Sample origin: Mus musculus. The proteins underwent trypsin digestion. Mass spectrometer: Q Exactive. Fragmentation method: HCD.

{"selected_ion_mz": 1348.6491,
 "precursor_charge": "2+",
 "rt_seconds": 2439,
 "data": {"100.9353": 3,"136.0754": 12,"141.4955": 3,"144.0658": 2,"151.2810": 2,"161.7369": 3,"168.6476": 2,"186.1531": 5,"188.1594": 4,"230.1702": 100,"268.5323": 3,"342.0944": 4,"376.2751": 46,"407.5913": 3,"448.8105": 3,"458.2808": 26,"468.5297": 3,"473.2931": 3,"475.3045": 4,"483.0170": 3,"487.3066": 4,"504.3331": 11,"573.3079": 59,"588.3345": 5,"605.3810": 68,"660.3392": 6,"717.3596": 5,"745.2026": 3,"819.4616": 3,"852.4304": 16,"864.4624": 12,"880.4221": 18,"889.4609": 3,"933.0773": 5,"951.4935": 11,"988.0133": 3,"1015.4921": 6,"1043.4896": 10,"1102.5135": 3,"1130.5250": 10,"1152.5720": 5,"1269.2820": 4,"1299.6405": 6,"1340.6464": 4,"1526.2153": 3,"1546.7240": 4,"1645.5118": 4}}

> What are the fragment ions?
y1 +K[TMT6plex] 376.2751; y2 +Q 504.3331; y3 +T 605.3810; y6 +GSD 864.4624; y7 +S 951.4935; y9 +NS 1152.5720; b1 +[TMT6plex]-K[Succinyl] 458.2808; b2 +D 573.3079; b3 +S 660.3392; b4 +G 717.3596; b5 +Y 880.4221; b6 +Y 1043.4896; b7 +S 1130.5250; y2-NH3 487.3066; a5 852.4304; a6 1015.4921; Y immonium 136.0754; tag ion 230.1702

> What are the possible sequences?
[TMT6plex]-K[Succinyl]DSGYYSLTAENSSGSDTQK[TMT6plex]
Posterior probability: 0.90
Other contenders: -

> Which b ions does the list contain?
b1, b2, b3, b4, b5, b6 and b7.

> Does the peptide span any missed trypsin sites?
There are none.